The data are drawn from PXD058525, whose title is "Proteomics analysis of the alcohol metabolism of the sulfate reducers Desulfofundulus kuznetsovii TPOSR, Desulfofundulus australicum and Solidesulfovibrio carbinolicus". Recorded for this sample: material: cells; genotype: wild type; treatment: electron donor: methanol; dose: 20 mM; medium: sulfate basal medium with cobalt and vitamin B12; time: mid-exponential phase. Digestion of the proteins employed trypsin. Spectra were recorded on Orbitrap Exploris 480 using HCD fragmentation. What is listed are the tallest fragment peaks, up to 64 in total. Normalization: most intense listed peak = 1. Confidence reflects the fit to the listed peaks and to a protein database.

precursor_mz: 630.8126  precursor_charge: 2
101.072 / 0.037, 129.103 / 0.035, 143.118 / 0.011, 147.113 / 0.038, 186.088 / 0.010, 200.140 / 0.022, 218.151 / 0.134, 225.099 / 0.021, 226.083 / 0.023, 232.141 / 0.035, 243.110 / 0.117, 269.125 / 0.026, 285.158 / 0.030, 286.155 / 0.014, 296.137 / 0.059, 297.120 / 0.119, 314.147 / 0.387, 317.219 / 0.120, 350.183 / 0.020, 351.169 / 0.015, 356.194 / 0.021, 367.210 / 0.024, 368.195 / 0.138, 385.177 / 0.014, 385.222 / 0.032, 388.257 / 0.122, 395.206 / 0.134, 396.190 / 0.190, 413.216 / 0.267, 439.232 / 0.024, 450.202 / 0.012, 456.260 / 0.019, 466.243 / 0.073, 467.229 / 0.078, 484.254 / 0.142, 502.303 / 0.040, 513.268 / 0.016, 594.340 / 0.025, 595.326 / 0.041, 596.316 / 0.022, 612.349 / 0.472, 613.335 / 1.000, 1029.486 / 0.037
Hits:
1. GRLMAEAAGGDGR (confidence 50%)
Explained peaks: y2 at 232.141, b11 at 1029.486